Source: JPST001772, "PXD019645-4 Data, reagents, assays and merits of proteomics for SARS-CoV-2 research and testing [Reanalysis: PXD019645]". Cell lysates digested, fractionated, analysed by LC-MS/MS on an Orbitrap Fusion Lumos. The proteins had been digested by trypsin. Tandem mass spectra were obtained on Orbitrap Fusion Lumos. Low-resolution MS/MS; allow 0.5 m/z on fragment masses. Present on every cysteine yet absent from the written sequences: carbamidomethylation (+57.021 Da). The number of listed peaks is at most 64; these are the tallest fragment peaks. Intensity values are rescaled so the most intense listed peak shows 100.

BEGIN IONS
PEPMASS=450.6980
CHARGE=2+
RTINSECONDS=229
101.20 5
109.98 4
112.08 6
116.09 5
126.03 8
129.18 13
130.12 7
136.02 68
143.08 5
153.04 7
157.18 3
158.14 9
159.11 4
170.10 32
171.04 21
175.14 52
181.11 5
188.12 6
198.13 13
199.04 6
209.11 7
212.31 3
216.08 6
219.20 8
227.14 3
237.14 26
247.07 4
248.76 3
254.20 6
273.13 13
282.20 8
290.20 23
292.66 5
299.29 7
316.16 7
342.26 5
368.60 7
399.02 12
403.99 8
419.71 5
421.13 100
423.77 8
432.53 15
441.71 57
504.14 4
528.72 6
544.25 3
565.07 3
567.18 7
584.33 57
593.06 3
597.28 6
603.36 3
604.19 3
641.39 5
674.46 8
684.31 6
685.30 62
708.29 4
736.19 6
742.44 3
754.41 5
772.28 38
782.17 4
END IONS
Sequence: QSTYMDR (99%)
Formula: C36H57N11O14S
Monoisotopic mass: 899.3807 Da
Share of listed intensity explained: 62%
Measured neutral mass: 899.381 Da
Residues whose order the peaks leave open: none
Peak identities:
101.20	a1
136.02	Y immonium
157.18	y1-H2O
158.14	y1-NH3
175.14	y1
188.12	a2
198.13	b2-H2O
216.08	b2
273.13	y2-NH3
290.20	y2
299.29	b3-H2O
421.13	y3
441.71	precursor-H2O(2+)
584.33	y4
685.30	y5
708.29	b6-H2O
754.41	y6-H2O
772.28	y6